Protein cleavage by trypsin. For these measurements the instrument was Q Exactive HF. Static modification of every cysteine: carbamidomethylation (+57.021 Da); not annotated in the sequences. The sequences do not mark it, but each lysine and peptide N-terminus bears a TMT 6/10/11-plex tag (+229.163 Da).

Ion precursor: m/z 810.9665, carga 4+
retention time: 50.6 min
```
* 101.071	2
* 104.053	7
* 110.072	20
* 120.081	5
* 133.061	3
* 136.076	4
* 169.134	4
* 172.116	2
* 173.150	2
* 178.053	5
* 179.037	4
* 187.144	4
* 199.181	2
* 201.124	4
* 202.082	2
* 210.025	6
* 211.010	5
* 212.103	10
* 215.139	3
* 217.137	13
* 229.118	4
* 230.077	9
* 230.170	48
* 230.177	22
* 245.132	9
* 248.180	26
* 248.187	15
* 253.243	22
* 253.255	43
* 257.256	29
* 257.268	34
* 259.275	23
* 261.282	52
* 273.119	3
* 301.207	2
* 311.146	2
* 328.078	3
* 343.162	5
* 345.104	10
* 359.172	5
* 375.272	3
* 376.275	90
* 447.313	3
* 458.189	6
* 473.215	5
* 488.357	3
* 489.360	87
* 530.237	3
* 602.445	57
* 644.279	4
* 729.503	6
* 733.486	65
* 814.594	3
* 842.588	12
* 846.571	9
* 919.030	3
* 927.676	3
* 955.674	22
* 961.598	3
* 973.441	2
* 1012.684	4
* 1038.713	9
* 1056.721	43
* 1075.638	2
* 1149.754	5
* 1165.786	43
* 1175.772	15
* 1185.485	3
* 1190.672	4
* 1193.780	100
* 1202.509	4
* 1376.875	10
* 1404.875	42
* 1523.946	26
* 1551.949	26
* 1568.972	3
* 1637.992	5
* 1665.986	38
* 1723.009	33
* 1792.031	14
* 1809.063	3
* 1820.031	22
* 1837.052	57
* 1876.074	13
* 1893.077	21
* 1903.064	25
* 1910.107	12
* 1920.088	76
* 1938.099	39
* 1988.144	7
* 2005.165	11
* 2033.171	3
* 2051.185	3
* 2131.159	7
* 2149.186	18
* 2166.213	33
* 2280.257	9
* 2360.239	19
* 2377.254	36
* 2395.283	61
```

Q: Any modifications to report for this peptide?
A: No, none.

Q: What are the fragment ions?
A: 376.28 = y1 +K, 489.36 = y2 +I, 602.45 = y3 +L, 733.49 = y4 +M, 846.57 = y5 +I, 961.60 = y6 +D, 1075.64 = y7 +N, 1190.67 = y8 +D, 301.21 = b1 +A, 729.50 = b3 +AK, 842.59 = b4 +I, 955.67 = b5 +I, 1056.72 = b6 +T, 1193.78 = b7 +H, 1404.88 = b9 +PN, 1551.95 = b10 +F, 1665.99 = b11 +N, 1723.01 = b12 +G, 1837.05 = b13 +N, 919.03 = b13(2+), 1938.10 = b14 +T, 2051.19 = b15 +L, 2166.21 = b16 +D, 2280.26 = b17 +N, 2395.28 = b18 +D, 1038.71 = b6-18, 1175.77 = b7-18, 1820.03 = b13-17, 1920.09 = b14-18, 2033.17 = b15-18, 2149.19 = b16-17, 2377.25 = b18-18, 814.59 = a4, 927.68 = a5, 1165.79 = a7, 1376.88 = a9, 1523.95 = a10, 1637.99 = a11, 1809.06 = a13, 1910.11 = a14, 187.14 = int IT-28, 201.12 = int LD-28, 202.08 = int DN-28, 212.10 = int PN, 215.14 = int IT, 217.14 = int IM-28, 229.12 = int LD, 230.08 = int DN, 245.13 = int IM, 273.12 = int GNT, 343.16 = int LDN, 345.10 = int DND, 359.17 = int PNF, 458.19 = int LDND, 473.22 = int PNFN, 530.24 = int PNFNG, 644.28 = int PNFNGN, 104.05 = immonium M, 110.07 = immonium H, 120.08 = immonium F, 230.17 = intact tag

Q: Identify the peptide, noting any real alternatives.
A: {"AAKIITHPNFNGNTLDNDIMLIK": "99%"}

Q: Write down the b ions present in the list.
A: b1, b3, b4, b5, b6, b7, b9, b10, b11, b12, b13, b14, b15, b16, b17 and b18.

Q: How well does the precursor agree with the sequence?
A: By calculation the m/z is 810.9650, which means an error of +1.9 ppm.

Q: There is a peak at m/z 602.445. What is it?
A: Assignment for m/z 602.445: y3, i.e. the last 3 residues (LIK), charge 1+.